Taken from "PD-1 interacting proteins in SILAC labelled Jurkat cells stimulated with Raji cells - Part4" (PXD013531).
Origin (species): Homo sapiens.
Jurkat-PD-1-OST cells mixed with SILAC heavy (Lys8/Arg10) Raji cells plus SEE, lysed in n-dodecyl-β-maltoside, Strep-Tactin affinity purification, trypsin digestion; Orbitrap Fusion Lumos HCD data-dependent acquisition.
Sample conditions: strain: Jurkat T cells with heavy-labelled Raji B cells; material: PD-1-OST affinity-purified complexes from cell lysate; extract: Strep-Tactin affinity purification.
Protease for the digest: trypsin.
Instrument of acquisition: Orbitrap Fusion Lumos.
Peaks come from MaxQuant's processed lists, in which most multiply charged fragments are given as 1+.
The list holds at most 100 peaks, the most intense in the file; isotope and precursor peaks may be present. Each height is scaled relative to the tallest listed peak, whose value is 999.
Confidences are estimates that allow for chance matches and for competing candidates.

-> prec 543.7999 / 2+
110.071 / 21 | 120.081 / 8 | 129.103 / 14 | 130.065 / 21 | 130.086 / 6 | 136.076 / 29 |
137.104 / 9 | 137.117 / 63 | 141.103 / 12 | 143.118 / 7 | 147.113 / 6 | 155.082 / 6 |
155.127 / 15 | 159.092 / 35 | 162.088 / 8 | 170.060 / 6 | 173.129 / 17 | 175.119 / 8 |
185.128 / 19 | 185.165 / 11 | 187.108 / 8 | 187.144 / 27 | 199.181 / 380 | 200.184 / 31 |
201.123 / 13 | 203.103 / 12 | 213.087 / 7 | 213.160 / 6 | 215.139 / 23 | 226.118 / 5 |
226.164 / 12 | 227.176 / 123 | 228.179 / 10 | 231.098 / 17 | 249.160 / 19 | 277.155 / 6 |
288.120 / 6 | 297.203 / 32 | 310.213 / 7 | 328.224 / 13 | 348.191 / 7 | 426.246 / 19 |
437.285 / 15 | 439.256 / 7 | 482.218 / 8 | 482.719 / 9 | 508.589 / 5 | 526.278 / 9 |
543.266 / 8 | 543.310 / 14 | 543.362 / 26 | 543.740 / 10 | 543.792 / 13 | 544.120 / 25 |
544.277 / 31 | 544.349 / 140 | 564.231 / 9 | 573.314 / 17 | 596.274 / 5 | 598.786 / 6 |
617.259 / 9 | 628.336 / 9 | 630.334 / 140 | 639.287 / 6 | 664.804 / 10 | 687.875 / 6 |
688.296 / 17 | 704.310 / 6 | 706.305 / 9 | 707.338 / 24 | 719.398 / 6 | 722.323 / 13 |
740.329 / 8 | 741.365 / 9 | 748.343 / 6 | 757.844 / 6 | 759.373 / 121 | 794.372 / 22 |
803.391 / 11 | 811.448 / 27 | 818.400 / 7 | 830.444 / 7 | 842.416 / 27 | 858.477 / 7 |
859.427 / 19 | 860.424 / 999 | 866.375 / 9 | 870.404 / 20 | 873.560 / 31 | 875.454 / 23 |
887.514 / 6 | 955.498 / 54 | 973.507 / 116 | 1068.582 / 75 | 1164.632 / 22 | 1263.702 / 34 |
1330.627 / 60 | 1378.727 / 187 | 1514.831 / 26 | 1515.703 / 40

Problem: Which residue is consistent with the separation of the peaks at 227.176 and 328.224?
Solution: With a residue mass of 101.048, threonine (T) matches the gap of 101.048.

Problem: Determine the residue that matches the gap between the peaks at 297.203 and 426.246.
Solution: The difference is 129.043, which corresponds to glutamate (E), residue mass 129.043.

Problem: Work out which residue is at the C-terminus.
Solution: Lysine (K)

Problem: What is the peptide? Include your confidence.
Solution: IITEGFEAAK(+8.01)
Certainty: firm, 99%

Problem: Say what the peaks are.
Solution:
155.127  y1
226.164  y2
297.203  y3
426.246  y4
573.314  y5
630.334  y6
759.373  y7
860.424  y8
973.507  y9
227.176  b2
328.224  b3
137.117  y1-18
741.365  y7-18
842.416  y8-18
955.498  y9-18
310.213  b3-18
439.256  b4-18
199.181  a2
187.144  internal-IT-28
203.103  internal-TE-28
213.087  internal-TE-18
215.139  internal-IT
231.098  internal-TE
288.120  internal-TEG
120.081  imm(F)
200.184  a2 M+1
228.179  b2 M+1

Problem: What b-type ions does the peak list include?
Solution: b2 and b3.

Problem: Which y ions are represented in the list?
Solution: y1, y2, y3, y4, y5, y6, y7, y8 and y9.

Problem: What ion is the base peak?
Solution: What appears at m/z 860.424 is y8, namely the last 8 residues (TEGFEAAK), charge 1+.